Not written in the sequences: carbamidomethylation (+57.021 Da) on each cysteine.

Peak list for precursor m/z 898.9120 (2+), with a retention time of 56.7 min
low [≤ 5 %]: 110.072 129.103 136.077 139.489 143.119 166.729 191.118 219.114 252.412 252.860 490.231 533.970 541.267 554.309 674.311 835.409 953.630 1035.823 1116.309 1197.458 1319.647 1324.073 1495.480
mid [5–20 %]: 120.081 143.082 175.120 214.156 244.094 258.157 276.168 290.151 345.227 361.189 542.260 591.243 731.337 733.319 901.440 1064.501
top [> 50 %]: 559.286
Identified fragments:
- 175.120: y1 +R
- 276.168: y2 +T
- 559.286: y5 +PGE
- 674.311: y6 +D
- 731.337: y7 +G
- 901.440: y9 +GI
- 1064.501: y10 +Y
- 143.082: b1 +(carb)-V
- 290.151: b2 +F
- 361.189: b3 +A
- 490.231: b4 +E
- 733.319: b6 +NE
- 258.157: y2-H2O
- 542.260: y5-NH3
- 191.118: int(FA-CO)
- 219.114: int(FA)
- 244.094: int(EN)
- 120.081: imm(F)
- 136.077: imm(Y)
Proposed sequence: (carb)-VFAENEYGIGDPGETR [very strong, 99%]
PTMs: carbamylation on the N-terminus; Elemental formula: C77H113N21O29; Calculated monoisotopic mass: 1795.8013 Da; Precursor mass error: +4.5 ppm; Backbone bonds with an ion: 11 of 15; Source protein: Titin (TTN, Q8WZ42); Species: Homo sapiens; Measured neutral mass: 1795.809 Da; Order not fixed by the main ion series: N5-E6, G8-I9, P12-E14

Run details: The specimen is from Homo sapiens. Sample details: clinical group: histologically normal; time: adult; material: heart; extract: basic reversed-phase peptide fractionation; method: basic reversed-phase fractionation, LTQ Orbitrap Velos; fraction: 22. Enzyme: trypsin. MS2 fragmentation method: HCD.